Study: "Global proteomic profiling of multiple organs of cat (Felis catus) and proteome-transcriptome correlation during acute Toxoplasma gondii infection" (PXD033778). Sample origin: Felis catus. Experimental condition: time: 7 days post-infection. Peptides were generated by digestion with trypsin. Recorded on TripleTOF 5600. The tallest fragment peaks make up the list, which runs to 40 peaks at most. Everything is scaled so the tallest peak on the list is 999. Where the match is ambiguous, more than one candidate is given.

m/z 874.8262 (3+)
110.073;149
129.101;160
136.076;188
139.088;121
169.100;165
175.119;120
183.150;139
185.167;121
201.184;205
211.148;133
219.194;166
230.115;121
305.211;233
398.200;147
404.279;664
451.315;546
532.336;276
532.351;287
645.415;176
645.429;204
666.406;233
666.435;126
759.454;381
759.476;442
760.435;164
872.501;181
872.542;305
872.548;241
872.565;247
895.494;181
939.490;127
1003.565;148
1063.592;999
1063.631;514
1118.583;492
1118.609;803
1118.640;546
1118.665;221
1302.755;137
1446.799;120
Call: (+304.21)-VQLNIMDLASGIPATQSQK(+304.21) [very high]
Formula: C100[13C]14H196N30[15N]2O35S | Calculated mass: 2621.4672 Da | Mass error: -4.0 ppm | Matched intensity: 46% | Cleavages seen: 11 of 18 | Source protein: Laminin subunit beta 3 (LAMB3, A0ABI7W7U6) | Measured neutral mass: 2621.457 Da | Order not fixed by the main ion series: M6-D7, L8-A9, S10-G11, P13-Q16, S17-Q18
Fragment annotation: 1063.59 [y7]; 1118.61 [b7]; 404.28 [b1]; 451.32 [y1]; 759.48 [b4]; 532.34 [b2]; 872.55 [b5]; 305.21 [intact tag]; 666.41 [y3]; 645.43 [b3]; 398.20 [int(PATQ)]; 1302.76 [b9]; 1446.80 [b11]